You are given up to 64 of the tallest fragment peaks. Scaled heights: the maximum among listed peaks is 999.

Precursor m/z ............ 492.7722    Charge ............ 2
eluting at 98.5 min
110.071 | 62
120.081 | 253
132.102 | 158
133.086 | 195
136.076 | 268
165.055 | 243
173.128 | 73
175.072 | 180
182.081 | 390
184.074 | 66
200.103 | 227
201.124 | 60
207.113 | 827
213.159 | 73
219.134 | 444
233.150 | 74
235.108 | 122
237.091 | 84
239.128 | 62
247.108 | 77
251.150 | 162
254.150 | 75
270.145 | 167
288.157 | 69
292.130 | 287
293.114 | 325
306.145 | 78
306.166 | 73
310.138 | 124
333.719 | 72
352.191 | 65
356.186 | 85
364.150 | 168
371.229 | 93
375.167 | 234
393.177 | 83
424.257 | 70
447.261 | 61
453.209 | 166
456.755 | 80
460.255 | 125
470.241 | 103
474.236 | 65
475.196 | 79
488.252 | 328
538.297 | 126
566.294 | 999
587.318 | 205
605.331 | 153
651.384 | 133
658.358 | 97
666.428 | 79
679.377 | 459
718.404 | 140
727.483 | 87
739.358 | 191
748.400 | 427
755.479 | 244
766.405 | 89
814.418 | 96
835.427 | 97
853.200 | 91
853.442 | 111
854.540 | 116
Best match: HLSDLISSL
Confidence in the match: secure
Lower-ranked matches: none
Modifications: none
Calculated mass: 983.5288 Da
Share of listed intensity explained: 33%
Bonds covered: 6 of 8
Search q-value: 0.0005
Protein match: Cytoplasmic polyadenylation element-binding protein 1 (CPEB1, Q9BZB8)
Residues: 197-205
Observed mass: 983.530 Da
Residues whose order the peaks leave open: H1-L2, S3-D4
Ion assignments:
132.10 y1
219.13 y2
306.17 y3
251.15 b2
453.21 b4
566.29 b5
679.38 b6
766.41 b7
853.44 b8
201.12 y2-H2O
288.16 y3-H2O
748.40 b7-H2O
835.43 b8-H2O
538.30 a5
651.38 a6
110.07 immonium H

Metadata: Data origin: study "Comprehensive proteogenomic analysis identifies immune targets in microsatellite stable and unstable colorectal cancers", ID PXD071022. Species sampled: Homo sapiens. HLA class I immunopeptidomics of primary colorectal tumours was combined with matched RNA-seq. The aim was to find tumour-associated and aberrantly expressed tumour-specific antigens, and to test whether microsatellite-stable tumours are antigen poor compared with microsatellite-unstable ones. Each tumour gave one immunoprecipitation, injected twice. Experimental condition: material: primary tumor tissue (colon); clinical group: gastrointestinal stromal tumor; extract: HLA class I peptides (W6/32 immunoprecipitation). Data were acquired on peptides that had not been treated with a protease. Spectra from Orbitrap Ascend.